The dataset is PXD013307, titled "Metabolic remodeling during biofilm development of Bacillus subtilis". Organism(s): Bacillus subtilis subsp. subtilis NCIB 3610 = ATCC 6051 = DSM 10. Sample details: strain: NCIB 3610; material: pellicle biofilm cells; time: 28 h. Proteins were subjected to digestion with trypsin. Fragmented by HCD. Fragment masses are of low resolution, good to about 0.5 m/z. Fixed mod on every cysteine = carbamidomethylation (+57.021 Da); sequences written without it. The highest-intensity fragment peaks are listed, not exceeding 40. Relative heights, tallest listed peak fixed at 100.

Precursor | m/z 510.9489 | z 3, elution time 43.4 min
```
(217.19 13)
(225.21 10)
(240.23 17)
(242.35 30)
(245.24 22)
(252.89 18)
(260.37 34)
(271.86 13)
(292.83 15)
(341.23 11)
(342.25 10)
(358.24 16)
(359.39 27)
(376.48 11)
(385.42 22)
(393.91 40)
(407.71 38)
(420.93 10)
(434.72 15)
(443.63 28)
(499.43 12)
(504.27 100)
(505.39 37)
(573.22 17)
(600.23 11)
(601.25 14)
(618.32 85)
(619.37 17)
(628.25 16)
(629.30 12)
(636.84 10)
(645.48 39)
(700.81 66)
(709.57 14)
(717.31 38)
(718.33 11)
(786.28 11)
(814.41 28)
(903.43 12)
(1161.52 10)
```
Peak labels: 260.37 -> y2 +LK | 504.27 -> y4 +PF | 252.89 -> y4++ | 618.32 -> y5 +N | 717.31 -> y6 +V | 359.39 -> y6++ | 903.43 -> y7 +W | 1161.52 -> y9 +EE | 645.48 -> y10++ +K | 709.57 -> y11++ +Q | 499.43 -> b4 | 628.25 -> b5 +E | 814.41 -> b6 +W | 407.71 -> b6++ | 601.25 -> y5-NH3 | 225.21 -> b2-NH3 | 242.35 -> b2 or y2-H2O | 600.23 -> y5-H2O or a5 | 505.39 -> y4 isotope | 619.37 -> y5 isotope | 718.33 -> y6 isotope
Interpretation: LQKEEWVNPFLK
Confidence: very strong, 99%
Monoisotopic mass: 1529.8242 Da; Error: +0.4 ppm; Share of listed intensity explained: 62%; Bond coverage: 9 of 11; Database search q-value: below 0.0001; Neutral mass: 1529.825 Da; Residues the ladder does not order: P9-F10, L11-K12